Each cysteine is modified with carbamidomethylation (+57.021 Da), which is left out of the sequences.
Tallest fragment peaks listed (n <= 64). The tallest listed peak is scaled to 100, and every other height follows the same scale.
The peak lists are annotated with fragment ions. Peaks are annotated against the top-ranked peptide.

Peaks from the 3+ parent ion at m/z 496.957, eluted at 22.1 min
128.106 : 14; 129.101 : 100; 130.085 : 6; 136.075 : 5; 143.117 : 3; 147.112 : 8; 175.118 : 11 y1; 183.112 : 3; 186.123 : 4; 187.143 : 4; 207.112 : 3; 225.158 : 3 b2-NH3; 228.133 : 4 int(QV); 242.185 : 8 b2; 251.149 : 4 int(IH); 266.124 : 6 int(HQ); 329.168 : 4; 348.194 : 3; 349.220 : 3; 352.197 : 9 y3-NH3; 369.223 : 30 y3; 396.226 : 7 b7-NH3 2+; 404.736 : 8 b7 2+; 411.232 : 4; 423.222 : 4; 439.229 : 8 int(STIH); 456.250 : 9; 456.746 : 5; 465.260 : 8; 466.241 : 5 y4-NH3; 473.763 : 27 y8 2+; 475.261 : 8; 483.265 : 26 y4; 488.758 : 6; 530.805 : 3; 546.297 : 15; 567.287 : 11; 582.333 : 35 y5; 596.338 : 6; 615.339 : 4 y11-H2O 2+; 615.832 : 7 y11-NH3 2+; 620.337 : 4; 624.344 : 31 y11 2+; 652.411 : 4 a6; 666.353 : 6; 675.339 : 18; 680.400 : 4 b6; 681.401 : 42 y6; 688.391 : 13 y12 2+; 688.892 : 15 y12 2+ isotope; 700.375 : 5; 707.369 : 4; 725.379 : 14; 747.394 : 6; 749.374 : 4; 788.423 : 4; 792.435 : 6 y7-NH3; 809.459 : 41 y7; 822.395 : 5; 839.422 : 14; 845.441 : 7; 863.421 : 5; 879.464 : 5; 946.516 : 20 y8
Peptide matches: {"LKSTIHQVVNPPR": "99%"}
Modifications: none
Formula: C66H113N21O18
Monoisotopic mass: 1487.8572 Da
Intensity explained: 53%
Bonds covered: 9 of 12
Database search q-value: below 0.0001
Protein's organism: Flavobacterium johnsoniae
Precursor neutral mass: 1487.849 Da
Further peaks fit a co-eluting peptide: FGIEAGKDR (2+), giving y4 475.261, y5 546.297, y6 675.339, y7 788.423, y8 845.441

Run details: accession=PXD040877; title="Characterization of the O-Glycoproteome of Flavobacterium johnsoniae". The origin of the sample is Flavobacterium johnsoniae UW101. Recorded for this sample: strain: UW101; material: soluble fraction; extract: SDS-PAGE gel bands, trypsin digest. The proteins underwent trypsin digestion. Acquisition instrument: Orbitrap Fusion Lumos.